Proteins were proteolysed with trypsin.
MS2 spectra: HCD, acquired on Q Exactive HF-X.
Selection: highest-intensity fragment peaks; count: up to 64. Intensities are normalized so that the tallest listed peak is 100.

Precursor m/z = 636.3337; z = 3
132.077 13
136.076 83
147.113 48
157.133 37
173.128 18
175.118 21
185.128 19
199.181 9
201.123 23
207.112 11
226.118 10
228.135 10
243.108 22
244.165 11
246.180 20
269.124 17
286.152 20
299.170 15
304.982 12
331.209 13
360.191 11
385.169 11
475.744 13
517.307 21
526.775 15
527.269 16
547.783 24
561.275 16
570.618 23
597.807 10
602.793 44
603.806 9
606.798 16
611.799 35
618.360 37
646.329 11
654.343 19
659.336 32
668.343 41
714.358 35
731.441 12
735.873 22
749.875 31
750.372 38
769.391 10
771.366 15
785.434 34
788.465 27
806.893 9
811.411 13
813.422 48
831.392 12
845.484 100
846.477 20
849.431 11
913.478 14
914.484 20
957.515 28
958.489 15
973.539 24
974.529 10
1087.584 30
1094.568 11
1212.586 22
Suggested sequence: ERPPYAVHGNTLYYVK
Estimated probability: 99%
Modifications: none
Formula: C89H131N23O24
Monoisotopic mass: 1905.9737 Da
Share of listed intensity explained: 39%
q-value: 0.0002
Order taken from the database: E1-R2, P3-A6, G9-N10
Fragment annotation:
136.076 → Imm-Y
147.113 → y1
246.180 → y2
269.124 → b2-NH3
286.152 → b2
475.744 → b8++
547.783 → y9++
561.275 → b10++
602.793 → b11-H2O++
611.799 → b11++
659.336 → b12-H2O++
668.343 → b12++
714.358 → b6
749.875 → b13++
750.372 → b13++ isotope
811.411 → y14++
813.422 → b7
1094.568 → y9
Likely also present: AINQGGLTSVGVR/2 at m/z 636.36, with y1 175.118, b2 185.128, b3 299.170, y3 331.209, y5 517.307, y7 731.441, y8 788.465, y9 845.484, y10 973.539, y11 1087.584